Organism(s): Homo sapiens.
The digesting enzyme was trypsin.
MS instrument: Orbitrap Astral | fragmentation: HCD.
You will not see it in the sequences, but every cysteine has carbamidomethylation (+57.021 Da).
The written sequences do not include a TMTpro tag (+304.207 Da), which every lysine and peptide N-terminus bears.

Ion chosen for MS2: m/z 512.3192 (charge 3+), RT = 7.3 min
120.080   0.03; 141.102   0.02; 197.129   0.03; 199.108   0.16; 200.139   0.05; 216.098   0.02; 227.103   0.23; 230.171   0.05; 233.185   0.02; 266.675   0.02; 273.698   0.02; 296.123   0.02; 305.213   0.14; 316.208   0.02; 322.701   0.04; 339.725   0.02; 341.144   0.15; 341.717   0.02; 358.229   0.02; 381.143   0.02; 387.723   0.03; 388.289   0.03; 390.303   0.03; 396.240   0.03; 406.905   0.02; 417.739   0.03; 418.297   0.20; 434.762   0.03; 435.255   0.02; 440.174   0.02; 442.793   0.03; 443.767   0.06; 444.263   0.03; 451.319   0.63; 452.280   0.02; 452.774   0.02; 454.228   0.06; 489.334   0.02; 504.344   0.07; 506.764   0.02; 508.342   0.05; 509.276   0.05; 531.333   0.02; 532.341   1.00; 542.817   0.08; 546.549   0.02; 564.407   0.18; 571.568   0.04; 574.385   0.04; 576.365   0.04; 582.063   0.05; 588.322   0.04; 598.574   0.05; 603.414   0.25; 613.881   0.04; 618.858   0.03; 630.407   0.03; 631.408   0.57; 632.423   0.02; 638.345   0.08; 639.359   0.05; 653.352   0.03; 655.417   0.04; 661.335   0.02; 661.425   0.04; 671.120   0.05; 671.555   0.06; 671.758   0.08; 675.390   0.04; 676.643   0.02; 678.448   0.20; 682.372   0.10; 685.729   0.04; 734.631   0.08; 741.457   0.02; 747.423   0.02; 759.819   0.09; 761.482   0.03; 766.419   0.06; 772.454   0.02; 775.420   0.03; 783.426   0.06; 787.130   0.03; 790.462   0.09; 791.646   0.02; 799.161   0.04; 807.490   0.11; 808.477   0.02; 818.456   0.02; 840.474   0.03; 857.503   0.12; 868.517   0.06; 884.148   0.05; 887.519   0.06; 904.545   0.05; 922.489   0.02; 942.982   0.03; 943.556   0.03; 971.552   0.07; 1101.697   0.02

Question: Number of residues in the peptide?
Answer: Number of residues: 8.

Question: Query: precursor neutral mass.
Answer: Computed: 1533.936 Da. Method: (m/z − 1.00728) × 3.

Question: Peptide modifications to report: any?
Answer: The answer is no.

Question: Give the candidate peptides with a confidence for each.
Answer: LNVPENLK
How sure: 0.99
Runners-up: none

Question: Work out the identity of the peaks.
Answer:
int(VP)	197.129
int(PE-CO)	199.108
int(PE)	227.103
intact tag	305.213
y3++	339.725
int(PEN)	341.144
a1+	390.303
b1+	418.297
y5-H2O++	443.767
y5-NH3++	444.263
y1+	451.319
y5++	452.774
int(PENL)	454.228
a2+	504.344
b2+	532.341
y2+	564.407
a3+	603.414
b3+	631.408
y3-NH3+	661.425
y3+	678.448
y4-NH3+	790.462
y4+	807.490
b5-NH3+	840.474
b5+	857.503
y5-NH3+	887.519
y5+	904.545
a6+	943.556
b6+	971.552

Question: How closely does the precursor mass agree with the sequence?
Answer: Expected m/z 512.3198; deviation -1.2 ppm.

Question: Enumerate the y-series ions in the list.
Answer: y1, y2, y3, y4 and y5.

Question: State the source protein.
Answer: Microtubule-associated protein 1B (MAP1B, P46821), residues 359 to 366.

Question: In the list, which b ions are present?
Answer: b1, b2, b3, b5 and b6.